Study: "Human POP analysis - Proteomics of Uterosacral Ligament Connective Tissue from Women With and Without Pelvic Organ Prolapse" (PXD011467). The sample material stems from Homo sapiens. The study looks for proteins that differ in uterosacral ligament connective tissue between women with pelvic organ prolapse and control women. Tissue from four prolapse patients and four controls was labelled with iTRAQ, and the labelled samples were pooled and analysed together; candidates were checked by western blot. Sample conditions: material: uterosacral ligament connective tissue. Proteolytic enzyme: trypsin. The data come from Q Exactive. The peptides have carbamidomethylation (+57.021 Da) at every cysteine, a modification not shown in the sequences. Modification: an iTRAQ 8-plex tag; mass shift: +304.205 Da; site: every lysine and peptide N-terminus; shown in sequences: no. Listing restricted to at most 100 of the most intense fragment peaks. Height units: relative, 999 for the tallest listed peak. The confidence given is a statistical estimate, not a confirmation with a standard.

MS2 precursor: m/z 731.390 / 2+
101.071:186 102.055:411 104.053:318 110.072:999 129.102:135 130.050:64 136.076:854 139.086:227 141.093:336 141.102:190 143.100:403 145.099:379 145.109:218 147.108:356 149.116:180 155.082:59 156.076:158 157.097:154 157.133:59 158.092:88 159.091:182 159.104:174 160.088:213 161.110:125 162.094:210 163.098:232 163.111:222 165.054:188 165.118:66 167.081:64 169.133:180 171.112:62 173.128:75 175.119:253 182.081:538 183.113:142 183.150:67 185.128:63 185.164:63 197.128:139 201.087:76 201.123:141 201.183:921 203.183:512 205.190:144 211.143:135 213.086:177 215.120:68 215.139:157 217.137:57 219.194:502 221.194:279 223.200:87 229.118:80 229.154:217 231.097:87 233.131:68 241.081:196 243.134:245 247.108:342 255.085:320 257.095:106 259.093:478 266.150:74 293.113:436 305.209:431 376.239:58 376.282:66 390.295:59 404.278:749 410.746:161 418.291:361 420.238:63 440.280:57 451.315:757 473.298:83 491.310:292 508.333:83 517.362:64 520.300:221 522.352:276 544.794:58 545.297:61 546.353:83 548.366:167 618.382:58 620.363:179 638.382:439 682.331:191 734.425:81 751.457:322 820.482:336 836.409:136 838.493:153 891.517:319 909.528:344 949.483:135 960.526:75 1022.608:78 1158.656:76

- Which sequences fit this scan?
  #1 VSFLSALEEY (prob. 0.99)

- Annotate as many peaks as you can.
  102.055 → Imm-E
136.076 → Imm-Y
182.081 → y(1)
293.113 → y(2)-H2O
305.209 → cleaved tag
376.282 → a(1)
404.278 → b(1)
473.298 → b(2)-H2O
491.310 → b(2)
620.363 → b(3)-H2O
638.382 → b(3)
751.457 → b(4)
820.482 → b(5)-H2O
838.493 → b(5)
891.517 → b(6)-H2O
909.528 → b(6)
1022.608 → b(7)

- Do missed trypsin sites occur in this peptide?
  Zero missed sites.

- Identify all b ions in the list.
  b1, b2, b3, b4, b5, b6 and b7.

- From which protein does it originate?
  Apolipoprotein A-I (APOA1, P02647), residues 251 to 260.